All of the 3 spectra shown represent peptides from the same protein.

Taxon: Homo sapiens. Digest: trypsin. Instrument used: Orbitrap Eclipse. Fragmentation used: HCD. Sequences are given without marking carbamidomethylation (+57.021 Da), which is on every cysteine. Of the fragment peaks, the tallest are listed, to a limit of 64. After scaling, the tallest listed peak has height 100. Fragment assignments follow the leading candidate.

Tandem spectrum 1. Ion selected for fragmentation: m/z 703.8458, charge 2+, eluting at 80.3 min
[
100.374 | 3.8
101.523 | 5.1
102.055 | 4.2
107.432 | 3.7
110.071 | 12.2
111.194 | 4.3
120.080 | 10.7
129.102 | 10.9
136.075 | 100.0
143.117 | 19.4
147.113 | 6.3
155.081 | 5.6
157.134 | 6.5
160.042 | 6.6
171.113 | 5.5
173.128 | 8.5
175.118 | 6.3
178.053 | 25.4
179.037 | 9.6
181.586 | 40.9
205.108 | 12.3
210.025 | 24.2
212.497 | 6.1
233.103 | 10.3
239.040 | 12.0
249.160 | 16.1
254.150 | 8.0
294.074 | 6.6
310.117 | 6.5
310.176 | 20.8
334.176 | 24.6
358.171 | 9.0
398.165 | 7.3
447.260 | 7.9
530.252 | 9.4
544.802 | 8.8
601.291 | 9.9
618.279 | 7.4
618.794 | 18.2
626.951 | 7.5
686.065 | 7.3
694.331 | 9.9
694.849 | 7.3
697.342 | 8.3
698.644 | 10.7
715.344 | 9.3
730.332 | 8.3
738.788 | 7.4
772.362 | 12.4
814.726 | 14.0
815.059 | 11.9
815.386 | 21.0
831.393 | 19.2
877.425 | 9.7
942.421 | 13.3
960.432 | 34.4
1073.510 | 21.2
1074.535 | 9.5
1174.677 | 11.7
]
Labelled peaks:
* 147.113 = y1 +K
* 310.176 = y2 +Y
* 601.291 = y5 +AGY
* 730.332 = y6 +E
* 831.393 = y7 +T
* 960.432 = y8 +E
* 1073.510 = y9 +L
* 618.794 = y10^2 +Y
* 171.113 = b2 +GL
* 334.176 = b3 +Y
* 447.260 = b4 +L
* 877.425 = b8
* 129.102 = y1-H2O
* 942.421 = y8-H2O
* 143.117 = a2
* 694.849 = p-H2O^2
* 102.055 = immonium E
* 136.075 = immonium Y
Peptide matches:
1. GLYLETEAGYYK: 99%

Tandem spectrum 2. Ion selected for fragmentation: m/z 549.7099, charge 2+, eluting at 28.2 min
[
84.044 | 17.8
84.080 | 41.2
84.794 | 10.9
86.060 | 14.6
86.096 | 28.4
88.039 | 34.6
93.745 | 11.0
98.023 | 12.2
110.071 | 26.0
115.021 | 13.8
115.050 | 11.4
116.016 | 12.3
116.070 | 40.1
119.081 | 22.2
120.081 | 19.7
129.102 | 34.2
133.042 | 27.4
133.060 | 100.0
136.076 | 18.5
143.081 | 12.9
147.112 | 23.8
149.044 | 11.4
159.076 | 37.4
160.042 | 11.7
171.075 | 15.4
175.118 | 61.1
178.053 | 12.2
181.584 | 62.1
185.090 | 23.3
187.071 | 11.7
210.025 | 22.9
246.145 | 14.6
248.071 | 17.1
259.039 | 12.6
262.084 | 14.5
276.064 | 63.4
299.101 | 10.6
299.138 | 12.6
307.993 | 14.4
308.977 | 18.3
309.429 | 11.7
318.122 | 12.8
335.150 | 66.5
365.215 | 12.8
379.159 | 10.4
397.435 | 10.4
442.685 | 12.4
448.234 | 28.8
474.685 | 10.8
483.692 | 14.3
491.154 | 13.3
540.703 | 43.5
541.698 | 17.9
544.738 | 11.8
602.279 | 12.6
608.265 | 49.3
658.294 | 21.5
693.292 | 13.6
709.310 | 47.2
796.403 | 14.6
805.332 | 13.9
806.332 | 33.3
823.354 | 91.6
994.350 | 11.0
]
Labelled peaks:
* 175.118 = y1 +R
* 335.150 = y2 +C
* 448.234 = y3 +I
* 608.265 = y4 +C
* 709.310 = y5 +T
* 823.354 = y6 +N
* 276.064 = b2 +DC
* 491.154 = b4 +NT
* 318.122 = y2-NH3
* 806.332 = y6-NH3
* 88.039 = a1
* 248.071 = a2
* 540.703 = p-H2O^2
* 86.096 = immonium L/I
* 133.042 = immonium C(cam)
Peptide matches:
1. DCNTCICR: 99%

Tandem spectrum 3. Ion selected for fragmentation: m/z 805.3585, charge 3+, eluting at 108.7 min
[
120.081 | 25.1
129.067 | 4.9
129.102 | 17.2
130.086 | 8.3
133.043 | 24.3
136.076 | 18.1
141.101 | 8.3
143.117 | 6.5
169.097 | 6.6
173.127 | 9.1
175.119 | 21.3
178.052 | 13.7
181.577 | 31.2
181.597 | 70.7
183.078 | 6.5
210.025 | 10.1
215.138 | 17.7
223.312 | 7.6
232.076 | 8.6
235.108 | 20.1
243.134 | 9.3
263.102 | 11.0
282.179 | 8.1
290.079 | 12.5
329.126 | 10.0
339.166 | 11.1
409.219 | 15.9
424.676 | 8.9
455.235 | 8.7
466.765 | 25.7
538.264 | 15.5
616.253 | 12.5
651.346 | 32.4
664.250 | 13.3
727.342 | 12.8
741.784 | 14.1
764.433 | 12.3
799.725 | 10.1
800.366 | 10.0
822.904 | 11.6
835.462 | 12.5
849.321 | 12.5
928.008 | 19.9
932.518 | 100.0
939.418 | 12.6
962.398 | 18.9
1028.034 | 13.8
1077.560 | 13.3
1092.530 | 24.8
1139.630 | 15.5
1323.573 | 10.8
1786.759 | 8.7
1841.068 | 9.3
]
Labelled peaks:
* 175.119 = y1 +R
* 409.219 = y3 +YA
* 538.264 = y4 +E
* 651.346 = y5 +L
* 764.433 = y6 +L
* 835.462 = y7 +A
* 932.518 = y8 +P
* 466.765 = y8^2
* 1092.530 = y9 +C
* 215.138 = b2 +TL
* 664.250 = b5 +CEC
* 849.321 = b8 +AGG
* 962.398 = b9 +L
* 282.179 = internal PAL
* 329.126 = internal ACP
* 133.043 = immonium C(cam)
* 136.076 = immonium Y
Peptide matches:
1. TLCECAGGLECACPALLEYAR: 99%

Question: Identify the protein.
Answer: von Willebrand factor (VWF, P04275).